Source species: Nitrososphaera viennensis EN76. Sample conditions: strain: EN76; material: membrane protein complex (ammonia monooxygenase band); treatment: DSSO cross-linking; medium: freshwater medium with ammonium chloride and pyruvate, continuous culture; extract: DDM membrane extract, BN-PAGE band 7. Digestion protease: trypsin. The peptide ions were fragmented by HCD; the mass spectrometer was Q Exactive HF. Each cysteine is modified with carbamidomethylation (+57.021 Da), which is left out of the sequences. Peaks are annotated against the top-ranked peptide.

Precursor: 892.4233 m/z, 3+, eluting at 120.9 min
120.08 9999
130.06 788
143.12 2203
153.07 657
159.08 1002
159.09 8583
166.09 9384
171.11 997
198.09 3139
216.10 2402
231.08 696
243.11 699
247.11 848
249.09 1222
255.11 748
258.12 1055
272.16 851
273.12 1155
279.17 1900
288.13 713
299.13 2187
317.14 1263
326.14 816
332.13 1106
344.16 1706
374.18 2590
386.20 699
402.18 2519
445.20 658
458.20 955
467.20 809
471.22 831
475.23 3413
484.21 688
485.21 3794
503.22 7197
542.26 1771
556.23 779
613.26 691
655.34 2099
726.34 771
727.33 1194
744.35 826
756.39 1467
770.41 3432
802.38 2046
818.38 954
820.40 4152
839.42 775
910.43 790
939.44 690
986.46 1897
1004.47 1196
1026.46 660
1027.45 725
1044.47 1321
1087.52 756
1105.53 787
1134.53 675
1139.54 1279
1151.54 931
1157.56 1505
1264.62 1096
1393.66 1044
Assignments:
166.09	y1
279.17	y2
216.10	b3
402.18	b4
503.22	b5
1044.47	b11
1157.56	b12
198.09	b3-H2O
485.21	b5-H2O
1026.46	b11-H2O
1027.45	b11-NH3
1139.54	b12-H2O
374.18	a4
475.23	a5
143.12	int(GI-CO)
159.08	int(SA)
171.11	int(GI)
231.08	int(TM[Oxidation]-H2O)
243.11	int(GNA)
249.09	int(TM[Oxidation])
255.11	int(TGN-H2O)
258.12	int(AW)
272.16	int(TGI)
273.12	int(TGN)
288.13	int(WT)
344.16	int(TGNA)
386.20	int(NTGI)
471.22	int(PTTGN)
542.26	int(PTTGNA)
120.08	imm(F)
159.09	imm(W)
Ranked matches:
1. GSAWTPTTGNAITM[Oxidation]TFIETGANTGIF - 90%
Modifications: oxidation on M14
Explained intensity: 66%
Backbone bonds with an ion: 7 of 25
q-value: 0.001
Protein: Uncharacterized protein (NVIE_016740, A0A060HS03)
Observed mass: 2674.248 Da
Cleavage: one end was not made by the enzyme